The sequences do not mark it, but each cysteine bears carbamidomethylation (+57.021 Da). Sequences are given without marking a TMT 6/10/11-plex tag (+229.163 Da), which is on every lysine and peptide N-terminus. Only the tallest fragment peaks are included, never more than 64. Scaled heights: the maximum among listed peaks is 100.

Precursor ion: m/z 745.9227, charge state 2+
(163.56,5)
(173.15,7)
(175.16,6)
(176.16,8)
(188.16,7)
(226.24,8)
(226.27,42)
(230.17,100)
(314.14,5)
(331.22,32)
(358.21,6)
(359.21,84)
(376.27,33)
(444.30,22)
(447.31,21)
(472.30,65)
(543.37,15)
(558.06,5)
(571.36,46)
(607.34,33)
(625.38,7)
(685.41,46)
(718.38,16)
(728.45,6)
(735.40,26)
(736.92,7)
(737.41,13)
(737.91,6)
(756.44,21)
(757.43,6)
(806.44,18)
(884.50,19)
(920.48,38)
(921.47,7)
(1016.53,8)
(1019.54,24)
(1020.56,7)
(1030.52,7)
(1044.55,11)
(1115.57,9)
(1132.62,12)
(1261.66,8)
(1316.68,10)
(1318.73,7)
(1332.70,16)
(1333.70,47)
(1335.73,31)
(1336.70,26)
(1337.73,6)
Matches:
#1 ELVNAQCAK (confident)
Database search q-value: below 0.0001
From protein: Mediator of RNA polymerase II transcription subunit 31 (MED31, Q9Y3C7)
Identified fragments:
ion	m/z
y1	376.27
y2	447.31
y3	607.34
y4	735.40
y5	806.44
y6	920.48
y7	1019.54
y8	1132.62
b1	359.21
b2	472.30
b3	571.36
b4	685.41
b5	756.44
b6	884.50
b7	1044.55
b8	1115.57
y4-NH3	718.38
a1	331.22
a2	444.30
a3	543.37
a5	728.45
a7	1016.53
precursor-H2O++	736.92
precursor-NH3++	737.41
internal-NAQ	314.14
intact tag	230.17

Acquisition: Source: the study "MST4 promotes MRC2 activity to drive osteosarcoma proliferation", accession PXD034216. The specimen is from Homo sapiens. Recorded for this sample: strain: SaOS-2; material: osteosarcoma cells; tmt mix: MST4 overexpression and empty vector control, three replicates each. The peptides result from digestion with trypsin. Data were collected with HCD fragmentation on Orbitrap Fusion.